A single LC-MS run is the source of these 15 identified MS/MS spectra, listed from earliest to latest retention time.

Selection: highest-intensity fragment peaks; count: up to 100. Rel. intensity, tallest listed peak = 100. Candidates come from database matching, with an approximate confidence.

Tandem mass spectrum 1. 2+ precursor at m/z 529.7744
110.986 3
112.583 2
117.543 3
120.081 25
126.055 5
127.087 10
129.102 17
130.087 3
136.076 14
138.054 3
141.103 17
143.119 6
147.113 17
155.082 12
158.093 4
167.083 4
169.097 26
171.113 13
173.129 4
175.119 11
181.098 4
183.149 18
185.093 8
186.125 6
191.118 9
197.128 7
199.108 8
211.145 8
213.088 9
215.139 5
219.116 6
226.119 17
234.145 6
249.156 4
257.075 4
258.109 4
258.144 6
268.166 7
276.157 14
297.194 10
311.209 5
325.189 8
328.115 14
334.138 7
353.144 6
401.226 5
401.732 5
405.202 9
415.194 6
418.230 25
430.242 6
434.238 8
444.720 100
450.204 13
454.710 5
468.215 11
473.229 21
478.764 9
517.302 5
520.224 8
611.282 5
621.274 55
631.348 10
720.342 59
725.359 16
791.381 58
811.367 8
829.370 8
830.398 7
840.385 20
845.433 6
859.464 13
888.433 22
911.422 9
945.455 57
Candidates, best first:
1) IGPAVTDEEK 99%
Mods: none | Explained intensity: 57% | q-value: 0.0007 | Neutral mass: 1057.534 Da | Residues the ladder does not order: none
Peak identities: internal GP-CO (127.09); y1-H2O (129.10); y1-NH3 (130.09); internal PA-CO (141.10); a2 (143.12); y1 (147.11); internal GP (155.08); internal PA (169.10); b2 (171.11); internal GPA (226.12); y2-H2O (258.14); b3 (268.17); y2 (276.16); internal GPAV (325.19); y3 (405.20); y8^2+ (444.72); y9^2+ (473.23); y4 (520.22); y5 (621.27); y6 (720.34); y7 (791.38); y8 (888.43); y9 (945.46)

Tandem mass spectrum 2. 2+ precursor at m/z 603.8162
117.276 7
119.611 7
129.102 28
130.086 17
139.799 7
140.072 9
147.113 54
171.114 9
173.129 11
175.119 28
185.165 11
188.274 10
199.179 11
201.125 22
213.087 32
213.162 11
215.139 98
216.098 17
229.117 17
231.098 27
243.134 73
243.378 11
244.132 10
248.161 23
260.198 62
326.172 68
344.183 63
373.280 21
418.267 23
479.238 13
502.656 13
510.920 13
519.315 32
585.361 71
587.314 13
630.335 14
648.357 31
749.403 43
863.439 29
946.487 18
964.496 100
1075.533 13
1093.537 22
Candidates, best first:
1) LETNTETGLTK 99%
Mods: none | Explained intensity: 65% | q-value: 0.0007 | Neutral mass: 1205.618 Da | Residues the ladder does not order: G8-L9
Peak identities: y1-H2O (129.10); y1-NH3 (130.09); y1 (147.11); internal GL (171.11); internal ET-H2O (213.09); a2 (215.14); internal TN (216.10); internal ET (231.10); b2 (243.13); y2 (248.16); b3-H2O (326.17); b3 (344.18); y4 (418.27); y5 (519.32); y6 (648.36); y7 (749.40); y9-H2O (946.49); y9 (964.50); y10-H2O (1075.53); y10 (1093.54)

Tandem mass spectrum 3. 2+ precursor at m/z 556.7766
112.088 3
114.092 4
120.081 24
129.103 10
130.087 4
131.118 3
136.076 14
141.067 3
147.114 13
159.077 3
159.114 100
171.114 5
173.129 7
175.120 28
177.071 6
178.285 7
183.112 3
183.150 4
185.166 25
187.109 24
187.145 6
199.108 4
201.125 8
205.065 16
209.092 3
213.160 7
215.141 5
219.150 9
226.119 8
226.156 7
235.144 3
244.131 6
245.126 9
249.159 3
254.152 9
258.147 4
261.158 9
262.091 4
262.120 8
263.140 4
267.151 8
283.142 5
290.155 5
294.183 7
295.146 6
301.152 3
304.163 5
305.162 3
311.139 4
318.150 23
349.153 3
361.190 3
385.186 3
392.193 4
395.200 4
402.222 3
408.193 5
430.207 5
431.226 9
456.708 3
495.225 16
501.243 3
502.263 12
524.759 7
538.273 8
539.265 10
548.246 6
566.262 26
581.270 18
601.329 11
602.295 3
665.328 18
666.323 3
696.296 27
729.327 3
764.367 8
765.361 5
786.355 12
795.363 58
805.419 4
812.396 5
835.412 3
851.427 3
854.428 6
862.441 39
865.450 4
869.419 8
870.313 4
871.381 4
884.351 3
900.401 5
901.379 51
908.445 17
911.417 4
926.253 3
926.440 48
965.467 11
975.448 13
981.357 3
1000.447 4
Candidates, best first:
1) SVGGFVASM(ox)NK 99%
Mods: oxidation on M9 | Explained intensity: 49% | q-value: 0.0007 | Neutral mass: 1111.539 Da | Residues the ladder does not order: S1-V2
Peak identities: immonium F (120.08); y1-H2O (129.10); y1-NH3 (130.09); y1 (147.11); a2 (159.11); b2 (187.11); b3-H2O (226.12); b3 (244.13); internal VAS (258.15); y2 (261.16); internal GGF (262.12); b4-H2O (283.14); b4 (301.15); internal VGGF (361.19); y3 (408.19); b5-H2O (430.21); y4-CH4SO (431.23); y4 (495.23); y5-CH4SO (502.26); y5-H2O (548.25); y5 (566.26); y6-CH4SO (601.33); y6 (665.33); y7-NH3 (795.36); y8-CH4SO (805.42); y7 (812.40); y9-CH4SO (862.44); y8 (869.42); y9-H2O (908.45); y9 (926.44)

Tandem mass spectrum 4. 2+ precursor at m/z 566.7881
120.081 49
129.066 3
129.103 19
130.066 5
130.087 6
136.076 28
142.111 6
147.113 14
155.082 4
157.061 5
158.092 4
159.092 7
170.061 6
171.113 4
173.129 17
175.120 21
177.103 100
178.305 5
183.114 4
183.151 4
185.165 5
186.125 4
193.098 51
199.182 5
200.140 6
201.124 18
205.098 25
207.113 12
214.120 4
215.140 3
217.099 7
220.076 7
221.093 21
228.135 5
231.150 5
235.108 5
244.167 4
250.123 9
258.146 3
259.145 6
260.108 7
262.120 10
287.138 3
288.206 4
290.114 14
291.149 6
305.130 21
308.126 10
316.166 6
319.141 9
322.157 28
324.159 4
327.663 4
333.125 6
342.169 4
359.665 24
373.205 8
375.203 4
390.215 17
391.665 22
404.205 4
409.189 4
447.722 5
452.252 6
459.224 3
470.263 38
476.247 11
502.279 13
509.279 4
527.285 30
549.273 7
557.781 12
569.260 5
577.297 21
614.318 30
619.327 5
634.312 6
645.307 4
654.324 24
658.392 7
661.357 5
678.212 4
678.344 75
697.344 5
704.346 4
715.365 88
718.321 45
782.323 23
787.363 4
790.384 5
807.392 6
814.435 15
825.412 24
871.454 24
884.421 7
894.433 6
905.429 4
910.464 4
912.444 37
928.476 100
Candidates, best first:
1) GFGGVTSGPPEK 99%
Mods: none | Explained intensity: 45% | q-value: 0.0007 | Neutral mass: 1131.562 Da | Residues the ladder does not order: G1-F2, P9-E11
Peak identities: immonium F (120.08); y1-H2O (129.10); y1-NH3 (130.09); y1 (147.11); internal GP (155.08); internal VT-CO (173.13); a2 (177.10); internal VT-H2O (183.11); internal VT (201.12); b2 (205.10); internal GGV (214.12); y2-H2O (258.15); b3 (262.12); a4 (291.15); b4 (319.14); internal PPE (324.16); y4-H2O (452.25); y4 (470.26); y5-H2O (509.28); y5 (527.29); prec-H2O^2+ (557.78); y6 (614.32); b8-H2O (645.31); y7 (715.37); y8 (814.44); y9 (871.45); y10-H2O (910.46); y10 (928.48)

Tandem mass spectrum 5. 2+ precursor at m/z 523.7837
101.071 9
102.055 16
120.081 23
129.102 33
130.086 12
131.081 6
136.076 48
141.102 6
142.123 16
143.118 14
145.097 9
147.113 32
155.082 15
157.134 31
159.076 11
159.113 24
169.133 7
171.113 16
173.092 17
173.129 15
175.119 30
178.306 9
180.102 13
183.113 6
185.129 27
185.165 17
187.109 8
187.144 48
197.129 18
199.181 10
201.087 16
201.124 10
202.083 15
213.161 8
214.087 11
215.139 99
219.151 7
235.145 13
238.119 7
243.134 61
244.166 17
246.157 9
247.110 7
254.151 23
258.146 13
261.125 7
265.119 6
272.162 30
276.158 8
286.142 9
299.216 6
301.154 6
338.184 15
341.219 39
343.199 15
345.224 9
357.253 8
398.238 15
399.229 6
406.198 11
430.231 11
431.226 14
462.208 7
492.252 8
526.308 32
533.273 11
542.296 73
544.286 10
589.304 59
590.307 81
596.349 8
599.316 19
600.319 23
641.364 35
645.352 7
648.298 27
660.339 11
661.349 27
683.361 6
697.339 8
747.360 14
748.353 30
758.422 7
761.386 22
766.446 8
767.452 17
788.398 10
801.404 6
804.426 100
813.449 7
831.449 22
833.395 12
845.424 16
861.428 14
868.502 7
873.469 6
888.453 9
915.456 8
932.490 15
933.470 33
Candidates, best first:
1) LEYVGSGPPK 99%
Mods: none | Explained intensity: 35% | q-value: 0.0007 | Neutral mass: 1045.553 Da | Residues the ladder does not order: G5-S6
Peak identities: immonium E (102.06); y1-H2O (129.10); y1-NH3 (130.09); immonium Y (136.08); y1 (147.11); internal GSG (202.08); a2 (215.14); b2 (243.13); y2 (244.17); internal VGSG (301.15); y3 (341.22); y4 (398.24); b3 (406.20); y6 (542.30); y7 (641.36); y8 (804.43); y9-H2O (915.46); y9 (933.47)

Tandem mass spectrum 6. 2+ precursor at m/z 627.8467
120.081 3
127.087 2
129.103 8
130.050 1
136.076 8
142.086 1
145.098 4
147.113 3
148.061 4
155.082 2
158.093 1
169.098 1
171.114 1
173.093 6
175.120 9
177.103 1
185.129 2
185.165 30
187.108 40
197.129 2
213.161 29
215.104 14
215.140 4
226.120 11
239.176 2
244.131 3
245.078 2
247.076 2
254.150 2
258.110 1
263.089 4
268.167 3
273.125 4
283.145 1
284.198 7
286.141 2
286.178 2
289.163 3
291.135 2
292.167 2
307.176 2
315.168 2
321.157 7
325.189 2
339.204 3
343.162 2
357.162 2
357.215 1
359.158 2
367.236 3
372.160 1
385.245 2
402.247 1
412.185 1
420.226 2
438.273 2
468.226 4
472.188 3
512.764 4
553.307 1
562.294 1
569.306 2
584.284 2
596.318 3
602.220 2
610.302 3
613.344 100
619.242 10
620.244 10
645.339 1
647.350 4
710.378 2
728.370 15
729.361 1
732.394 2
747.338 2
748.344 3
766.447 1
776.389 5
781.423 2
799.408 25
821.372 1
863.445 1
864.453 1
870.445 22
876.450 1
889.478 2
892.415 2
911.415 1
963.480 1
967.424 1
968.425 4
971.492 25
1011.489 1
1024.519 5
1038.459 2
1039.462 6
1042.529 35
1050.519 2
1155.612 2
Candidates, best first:
1) VIATAADPNLGGR 99%
Mods: none | Explained intensity: 62% | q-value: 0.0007 | Neutral mass: 1253.679 Da | Residues the ladder does not order: P8-N9
Peak identities: internal AT-CO (145.10); internal AT-H2O (155.08); y1-NH3 (158.09); internal LG (171.11); internal AT (173.09); y1 (175.12); internal IA (185.13); a2 (185.17); b2 (213.16); internal ATA-H2O (226.12); internal ATA (244.13); internal AAD (258.11); internal IAT-H2O (268.17); b3 (284.20); internal IAT (286.18); y3 (289.16); y6^2+ (307.18); internal ATAA (315.17); internal PNL (325.19); internal IATA (357.22); internal TAAD (359.16); b4-H2O (367.24); b4 (385.25); y4 (402.25); b5-H2O (438.27); y11-H2O^2+ (512.76); y12-H2O^2+ (569.31); y6-NH3 (596.32); y6 (613.34); y7 (728.37); y8 (799.41); y9 (870.45); y10 (971.49); y11-H2O (1024.52); y11 (1042.53); y12 (1155.61)

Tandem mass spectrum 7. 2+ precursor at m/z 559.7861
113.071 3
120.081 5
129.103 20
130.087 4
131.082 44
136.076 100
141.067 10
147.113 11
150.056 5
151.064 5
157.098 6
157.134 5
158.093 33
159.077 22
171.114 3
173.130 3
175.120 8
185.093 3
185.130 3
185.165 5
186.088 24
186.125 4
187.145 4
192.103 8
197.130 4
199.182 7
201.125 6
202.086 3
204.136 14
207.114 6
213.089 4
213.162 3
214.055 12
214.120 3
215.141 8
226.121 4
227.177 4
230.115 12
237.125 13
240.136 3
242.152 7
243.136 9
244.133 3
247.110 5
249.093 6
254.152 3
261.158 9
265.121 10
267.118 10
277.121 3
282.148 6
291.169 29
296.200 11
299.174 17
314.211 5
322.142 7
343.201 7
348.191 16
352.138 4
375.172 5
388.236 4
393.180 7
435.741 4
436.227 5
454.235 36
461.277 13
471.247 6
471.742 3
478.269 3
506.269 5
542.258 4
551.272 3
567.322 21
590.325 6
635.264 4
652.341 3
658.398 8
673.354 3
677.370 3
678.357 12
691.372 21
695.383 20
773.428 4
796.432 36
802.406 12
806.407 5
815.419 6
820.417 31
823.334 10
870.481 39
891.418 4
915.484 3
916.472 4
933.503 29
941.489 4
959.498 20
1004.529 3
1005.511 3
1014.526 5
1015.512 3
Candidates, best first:
1) NALETELSNK 90%
Mods: none | Explained intensity: 26% | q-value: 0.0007 | Neutral mass: 1117.558 Da | Residues the ladder does not order: none
Peak identities: y1-H2O (129.10); y1-NH3 (130.09); y1 (147.11); a2 (158.09); b2 (186.09); y2-NH3 (244.13); y2 (261.16); b3-NH3 (282.15); b3 (299.17); y3 (348.19); y4 (461.28); prec-NH3^2+ (551.27); y5 (590.33); y6-H2O (673.35); y6 (691.37); y7-H2O (802.41); y7 (820.42); y8-H2O (915.48); y8-NH3 (916.47); y8 (933.50); y9 (1004.53)

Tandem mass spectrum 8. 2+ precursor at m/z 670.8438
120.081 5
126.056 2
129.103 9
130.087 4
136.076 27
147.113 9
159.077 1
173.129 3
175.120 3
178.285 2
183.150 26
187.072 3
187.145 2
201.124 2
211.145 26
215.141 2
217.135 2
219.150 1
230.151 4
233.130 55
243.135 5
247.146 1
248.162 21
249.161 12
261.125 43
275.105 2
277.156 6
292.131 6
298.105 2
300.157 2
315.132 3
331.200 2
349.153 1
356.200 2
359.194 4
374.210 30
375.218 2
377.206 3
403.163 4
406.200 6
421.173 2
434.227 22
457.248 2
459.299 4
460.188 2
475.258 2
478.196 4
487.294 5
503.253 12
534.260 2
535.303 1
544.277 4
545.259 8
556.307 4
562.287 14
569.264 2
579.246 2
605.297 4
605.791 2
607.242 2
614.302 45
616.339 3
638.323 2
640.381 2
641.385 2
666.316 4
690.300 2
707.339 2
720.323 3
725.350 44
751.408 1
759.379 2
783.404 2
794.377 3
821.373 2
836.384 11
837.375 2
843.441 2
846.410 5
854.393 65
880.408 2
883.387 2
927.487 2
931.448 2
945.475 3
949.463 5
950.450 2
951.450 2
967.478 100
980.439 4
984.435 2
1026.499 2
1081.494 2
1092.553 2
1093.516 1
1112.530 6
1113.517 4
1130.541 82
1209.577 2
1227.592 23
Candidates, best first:
1) LPYLEYQGETK 99%
Mods: none | Explained intensity: 89% | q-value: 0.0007 | Neutral mass: 1339.673 Da | Residues the ladder does not order: none
Peak identities: y1-H2O (129.10); y1-NH3 (130.09); immonium Y (136.08); y1 (147.11); internal GE-CO (159.08); a2 (183.15); internal GE (187.07); b2 (211.15); internal LE-CO (215.14); y2-H2O (230.15); internal PY-CO (233.13); internal LE (243.14); y2 (248.16); internal YL-CO (249.16); internal PY (261.13); internal YL (277.16); internal YQ (292.13); internal QGE (315.13); internal YQG (349.15); b3-H2O (356.20); y3-H2O (359.19); b3 (374.21); y3 (377.21); internal EYQ-H2O (403.16); internal YLE (406.20); internal EYQ (421.17); y4 (434.23); a4 (459.30); internal EYQG (478.20); b4 (487.29); internal PYLE (503.25); internal LEYQ (534.26); y5-H2O (544.28); y5-NH3 (545.26); y5 (562.29); internal YLEY (569.26); y10-H2O^2+ (605.30); y10-NH3^2+ (605.79); y10^2+ (614.30); b5 (616.34); internal PYLEY (666.32); y6-H2O (707.34); y6 (725.35); internal PYLEYQ (794.38); y7-H2O (836.38); y7 (854.39); y8-H2O (949.46); y8-NH3 (950.45); y8-NH3 13C (951.45); y8 (967.48); b9 (1093.52); y9-H2O (1112.53); y9-NH3 (1113.52); y9 (1130.54); y10-H2O (1209.58); y10 (1227.59)

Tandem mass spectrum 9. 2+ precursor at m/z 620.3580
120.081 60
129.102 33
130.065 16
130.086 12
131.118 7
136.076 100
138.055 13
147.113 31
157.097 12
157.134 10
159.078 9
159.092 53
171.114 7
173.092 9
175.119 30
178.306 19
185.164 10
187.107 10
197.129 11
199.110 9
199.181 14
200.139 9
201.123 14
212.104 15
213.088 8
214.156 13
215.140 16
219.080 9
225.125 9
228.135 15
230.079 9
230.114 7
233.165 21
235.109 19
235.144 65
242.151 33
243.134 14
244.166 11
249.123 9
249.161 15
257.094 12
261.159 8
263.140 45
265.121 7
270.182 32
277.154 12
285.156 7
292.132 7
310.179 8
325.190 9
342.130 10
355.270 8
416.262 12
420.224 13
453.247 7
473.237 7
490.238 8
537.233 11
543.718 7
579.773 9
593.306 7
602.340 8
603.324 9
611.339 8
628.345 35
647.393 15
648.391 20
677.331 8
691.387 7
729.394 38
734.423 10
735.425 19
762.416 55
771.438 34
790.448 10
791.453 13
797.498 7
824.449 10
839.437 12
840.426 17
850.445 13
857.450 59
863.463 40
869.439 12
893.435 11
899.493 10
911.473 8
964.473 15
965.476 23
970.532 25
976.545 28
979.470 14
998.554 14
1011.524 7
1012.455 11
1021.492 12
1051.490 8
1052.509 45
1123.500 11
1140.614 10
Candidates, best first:
1) VGLIQTPDQLR 99%
Mods: none | Explained intensity: 19% | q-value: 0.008 | Neutral mass: 1238.701 Da | Residues the ladder does not order: V1-G2, P7-D8, Q9-L10
Peak identities: a2 (129.10); b2 (157.10); y1 (175.12); b3 (270.18); y3 (416.26); y7-H2O^2+ (420.22); y5 (628.35); y6 (729.39); b8 (824.45); y7-H2O (839.44); y7-NH3 (840.43); y7 (857.45); y8 (970.53)

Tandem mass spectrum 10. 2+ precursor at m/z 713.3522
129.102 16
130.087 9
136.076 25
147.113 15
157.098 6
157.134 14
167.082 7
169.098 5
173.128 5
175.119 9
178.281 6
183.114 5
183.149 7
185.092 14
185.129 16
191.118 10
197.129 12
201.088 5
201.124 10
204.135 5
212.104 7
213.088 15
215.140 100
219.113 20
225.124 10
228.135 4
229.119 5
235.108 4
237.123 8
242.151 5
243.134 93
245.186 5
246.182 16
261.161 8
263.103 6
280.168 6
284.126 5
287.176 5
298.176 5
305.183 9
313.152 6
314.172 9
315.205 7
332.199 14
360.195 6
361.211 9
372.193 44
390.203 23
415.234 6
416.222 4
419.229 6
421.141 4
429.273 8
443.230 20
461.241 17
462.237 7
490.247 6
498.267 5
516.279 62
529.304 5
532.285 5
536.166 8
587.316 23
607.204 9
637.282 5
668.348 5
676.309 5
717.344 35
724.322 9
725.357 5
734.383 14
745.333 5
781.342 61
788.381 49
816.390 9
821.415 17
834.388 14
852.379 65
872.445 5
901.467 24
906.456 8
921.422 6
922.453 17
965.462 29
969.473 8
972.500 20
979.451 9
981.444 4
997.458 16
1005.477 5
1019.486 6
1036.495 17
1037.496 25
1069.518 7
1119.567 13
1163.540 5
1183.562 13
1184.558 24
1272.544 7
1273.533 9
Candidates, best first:
1) ELFALAGSM(ox)EDVK 99%
Mods: oxidation on M9 | Explained intensity: 52% | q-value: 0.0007 | Neutral mass: 1424.690 Da | Residues the ladder does not order: E1-L2
Peak identities: y1-H2O (129.10); y1-NH3 (130.09); y1 (147.11); a2 (215.14); b2-H2O (225.12); internal LAG (242.15); b2 (243.13); y2 (246.18); internal LFA (332.20); y3 (361.21); b3-H2O (372.19); b3 (390.20); internal GSM(ox)E (421.14); b4-H2O (443.23); b4 (461.24); y4 (490.25); y5 (637.28); y7-CH4SO (717.34); y6 (724.32); y7 (781.34); y8-CH4SO (788.38); y8 (852.38); y9-CH4SO (901.47); y9 (965.46); y10-CH4SO (972.50); y10 (1036.50); y11-CH4SO (1119.57); y11 (1183.56)

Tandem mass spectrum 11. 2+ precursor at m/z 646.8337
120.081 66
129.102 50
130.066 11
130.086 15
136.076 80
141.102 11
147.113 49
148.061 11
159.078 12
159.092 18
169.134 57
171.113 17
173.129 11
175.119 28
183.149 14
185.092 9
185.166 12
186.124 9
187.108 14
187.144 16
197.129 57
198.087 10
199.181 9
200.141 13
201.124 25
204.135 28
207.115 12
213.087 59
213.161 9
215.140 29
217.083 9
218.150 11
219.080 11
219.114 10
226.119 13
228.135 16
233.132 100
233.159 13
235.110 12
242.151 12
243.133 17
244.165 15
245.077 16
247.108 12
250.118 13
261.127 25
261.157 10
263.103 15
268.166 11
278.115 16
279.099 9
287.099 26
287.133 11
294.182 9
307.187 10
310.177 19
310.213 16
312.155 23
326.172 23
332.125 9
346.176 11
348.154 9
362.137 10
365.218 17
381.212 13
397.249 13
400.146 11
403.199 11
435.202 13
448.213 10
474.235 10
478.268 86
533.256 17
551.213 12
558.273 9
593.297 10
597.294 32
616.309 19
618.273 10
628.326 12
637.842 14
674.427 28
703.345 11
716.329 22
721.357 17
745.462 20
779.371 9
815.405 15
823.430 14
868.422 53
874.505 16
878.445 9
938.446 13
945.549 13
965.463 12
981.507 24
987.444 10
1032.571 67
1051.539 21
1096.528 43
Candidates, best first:
1) VPDIFQDPAYK 99%
Mods: none | Explained intensity: 37% | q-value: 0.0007 | Neutral mass: 1291.653 Da | Residues the ladder does not order: none
Peak identities: immonium F (120.08); y1-H2O (129.10); y1-NH3 (130.09); immonium Y (136.08); y1 (147.11); a2 (169.13); b2 (197.13); y2 (310.18); b3 (312.16); internal PDI (326.17); y3 (381.21); y4 (478.27); y5 (593.30); y10^2+ (597.29); y6-H2O (703.35); y6 (721.36); b7 (815.41); y7 (868.42); b9-H2O (965.46); y8 (981.51); y9 (1096.53)
Likely also present: M(ox)ISAEAPVLFAK (2+, m/z 646.85): y2 (218.15); b2 (261.13); y3 (365.22); y6 (674.43); b7 (716.33); y7 (745.46); y8 (874.51); y9 (945.55); y10 (1032.57)

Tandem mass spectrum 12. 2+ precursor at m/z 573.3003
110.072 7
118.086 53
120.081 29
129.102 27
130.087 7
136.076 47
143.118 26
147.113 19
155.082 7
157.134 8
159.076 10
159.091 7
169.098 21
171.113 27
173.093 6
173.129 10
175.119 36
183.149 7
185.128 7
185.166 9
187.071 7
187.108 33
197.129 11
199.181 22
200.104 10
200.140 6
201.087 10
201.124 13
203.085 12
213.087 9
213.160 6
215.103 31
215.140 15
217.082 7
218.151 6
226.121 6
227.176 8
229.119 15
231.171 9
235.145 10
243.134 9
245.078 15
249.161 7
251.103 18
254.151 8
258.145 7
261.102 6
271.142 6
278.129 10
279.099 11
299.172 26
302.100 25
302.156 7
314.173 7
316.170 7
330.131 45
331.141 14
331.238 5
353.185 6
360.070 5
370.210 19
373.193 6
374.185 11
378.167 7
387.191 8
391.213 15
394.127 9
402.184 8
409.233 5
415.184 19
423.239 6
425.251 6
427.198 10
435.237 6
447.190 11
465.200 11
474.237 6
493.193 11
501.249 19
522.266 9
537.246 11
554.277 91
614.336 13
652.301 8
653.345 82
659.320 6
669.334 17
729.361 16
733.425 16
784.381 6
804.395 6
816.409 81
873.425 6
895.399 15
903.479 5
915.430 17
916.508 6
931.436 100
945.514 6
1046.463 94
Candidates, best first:
1) VAQAMLDEGLV 90%
Mods: none | Explained intensity: 14% | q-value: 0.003 | Neutral mass: 1144.586 Da | Residues the ladder does not order: V1-A2, E8-G9
Peak identities: y1 (118.09); a2 (143.12); b2 (171.11); y2-H2O (213.16); y2 (231.17); b3 (299.17); b4-NH3 (353.19); b4 (370.21); b5 (501.25); b6 (614.34); b7 (729.36); b9 (915.43)

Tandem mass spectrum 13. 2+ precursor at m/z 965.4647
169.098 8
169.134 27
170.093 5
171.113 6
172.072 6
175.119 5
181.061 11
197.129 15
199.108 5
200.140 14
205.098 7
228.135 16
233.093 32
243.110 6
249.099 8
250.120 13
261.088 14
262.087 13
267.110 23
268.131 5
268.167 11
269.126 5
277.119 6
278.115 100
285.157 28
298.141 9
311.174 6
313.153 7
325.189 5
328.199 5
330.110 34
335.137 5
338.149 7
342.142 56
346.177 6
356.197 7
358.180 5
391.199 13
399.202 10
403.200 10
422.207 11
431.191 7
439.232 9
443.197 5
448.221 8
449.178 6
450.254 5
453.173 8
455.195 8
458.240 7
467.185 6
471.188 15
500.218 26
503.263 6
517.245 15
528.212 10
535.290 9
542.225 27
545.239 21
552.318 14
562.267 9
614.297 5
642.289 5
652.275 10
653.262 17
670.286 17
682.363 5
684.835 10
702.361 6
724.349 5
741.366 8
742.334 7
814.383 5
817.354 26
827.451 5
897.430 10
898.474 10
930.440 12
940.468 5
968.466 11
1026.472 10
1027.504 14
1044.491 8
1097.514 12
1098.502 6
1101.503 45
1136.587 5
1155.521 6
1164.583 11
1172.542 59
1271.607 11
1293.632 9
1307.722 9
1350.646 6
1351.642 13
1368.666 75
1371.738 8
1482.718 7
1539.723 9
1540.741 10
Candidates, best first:
1) YNLGNPVAGNLFQAEHEG 99%
Mods: none | Explained intensity: 66% | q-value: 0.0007 | Neutral mass: 1928.915 Da | Residues the ladder does not order: Y1-N2, H16-G18
Peak identities: internal PV-CO (169.13); internal LG (171.11); internal GN (172.07); internal PV (197.13); internal NL-CO (200.14); internal NL (228.14); internal AGN (243.11); internal EH-H2O (249.10); a2 (250.12); b2-NH3 (261.09); internal EH (267.11); internal PVA (268.17); internal GNP (269.13); b2 (278.12); internal NLG (285.16); internal NPV (311.17); internal PVAG (325.19); internal AEH (338.15); y3 (342.14); internal AGNL (356.20); b3 (391.20); internal NLGN (399.20); b4-NH3 (431.19); internal PVAGN (439.23); b4 (448.22); y4-H2O (453.17); y4 (471.19); internal NLFQ (503.26); y5 (542.23); b5-NH3 (545.24); internal PVAGNL (552.32); b5 (562.27); b6-NH3 (642.29); y6-H2O (652.28); y6-NH3 (653.26); y6 (670.29); y13^2+ (684.84); b7-NH3 (741.37); y7 (817.35); y8 (930.44); y9-H2O (1026.47); y9 (1044.49); y10 (1101.50); y11-NH3 (1155.52); y11 (1172.54); y12 (1271.61); y13-H2O (1350.65); y13-NH3 (1351.64); y13 (1368.67); y14 (1482.72); y15 (1539.72)

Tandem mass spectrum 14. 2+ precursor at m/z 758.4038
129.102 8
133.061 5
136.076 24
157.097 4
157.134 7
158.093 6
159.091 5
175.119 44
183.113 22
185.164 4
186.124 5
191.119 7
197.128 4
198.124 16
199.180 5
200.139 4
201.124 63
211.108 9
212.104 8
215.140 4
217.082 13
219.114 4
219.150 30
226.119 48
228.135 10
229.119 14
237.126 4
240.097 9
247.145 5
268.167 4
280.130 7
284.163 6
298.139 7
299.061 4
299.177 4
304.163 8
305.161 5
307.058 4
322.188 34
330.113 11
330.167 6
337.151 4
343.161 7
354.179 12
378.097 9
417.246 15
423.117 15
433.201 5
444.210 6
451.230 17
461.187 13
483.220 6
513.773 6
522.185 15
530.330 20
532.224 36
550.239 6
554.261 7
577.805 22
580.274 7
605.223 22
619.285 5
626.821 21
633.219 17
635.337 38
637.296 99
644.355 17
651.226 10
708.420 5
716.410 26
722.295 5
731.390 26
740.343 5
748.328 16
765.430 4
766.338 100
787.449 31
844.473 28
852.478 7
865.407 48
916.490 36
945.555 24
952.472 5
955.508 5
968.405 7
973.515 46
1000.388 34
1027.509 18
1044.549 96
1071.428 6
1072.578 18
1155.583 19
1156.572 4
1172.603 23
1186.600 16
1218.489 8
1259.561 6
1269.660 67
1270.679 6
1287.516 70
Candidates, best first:
1) FVPQQEAWIIER 99%
Mods: none | Explained intensity: 31% | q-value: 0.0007 | Neutral mass: 1514.793 Da | Residues the ladder does not order: F1-V2
Peak identities: y1-NH3 (158.09); immonium W (159.09); y1 (175.12); a2 (219.15); b2 (247.15); y2 (304.16); internal PQQ (354.18); y3 (417.25); internal PQQE (483.22); y8-H2O^2+ (513.77); y4 (530.33); internal PQQEA (554.26); y9-H2O^2+ (577.81); y10-NH3^2+ (626.82); y10^2+ (635.34); y5 (716.41); y6 (787.45); y7 (916.49); y8 (1044.55); y9-NH3 (1155.58); y9 (1172.60); y10 (1269.66)

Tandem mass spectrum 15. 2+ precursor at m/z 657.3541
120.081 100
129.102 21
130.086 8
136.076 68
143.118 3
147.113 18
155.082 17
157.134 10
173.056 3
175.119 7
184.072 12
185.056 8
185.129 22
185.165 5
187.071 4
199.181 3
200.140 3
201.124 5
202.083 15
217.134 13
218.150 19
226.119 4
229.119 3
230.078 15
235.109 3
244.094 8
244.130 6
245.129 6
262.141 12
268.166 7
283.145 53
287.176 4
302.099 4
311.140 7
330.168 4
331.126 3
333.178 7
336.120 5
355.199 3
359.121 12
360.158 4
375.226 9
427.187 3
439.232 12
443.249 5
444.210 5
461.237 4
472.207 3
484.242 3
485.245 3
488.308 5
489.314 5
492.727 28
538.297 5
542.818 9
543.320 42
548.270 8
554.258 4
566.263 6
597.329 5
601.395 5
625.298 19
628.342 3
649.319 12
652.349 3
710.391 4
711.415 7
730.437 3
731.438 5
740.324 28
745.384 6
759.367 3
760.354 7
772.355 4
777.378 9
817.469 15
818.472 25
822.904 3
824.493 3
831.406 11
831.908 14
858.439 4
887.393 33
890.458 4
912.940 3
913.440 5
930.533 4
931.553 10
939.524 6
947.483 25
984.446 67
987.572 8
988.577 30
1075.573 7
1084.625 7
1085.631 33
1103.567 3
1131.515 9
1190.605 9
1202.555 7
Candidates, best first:
1) NDPGLSELLLDK 90%
Mods: none | Explained intensity: 14% | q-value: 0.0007 | Neutral mass: 1312.694 Da | Residues the ladder does not order: N1-D2, G4-L5
Peak identities: y1-H2O (129.10); y1-NH3 (130.09); y1 (147.11); a2 (202.08); b2 (230.08); y2-H2O (244.13); y2 (262.14); y3 (375.23); y4 (488.31); y10^2+ (542.82); b6-H2O (566.26); y5 (601.40); y6 (730.44); y7 (817.47); y9 (987.57); y10 (1084.63)

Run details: Enzyme used for proteolysis: trypsin. Mass spectrometer: Orbitrap Fusion Lumos.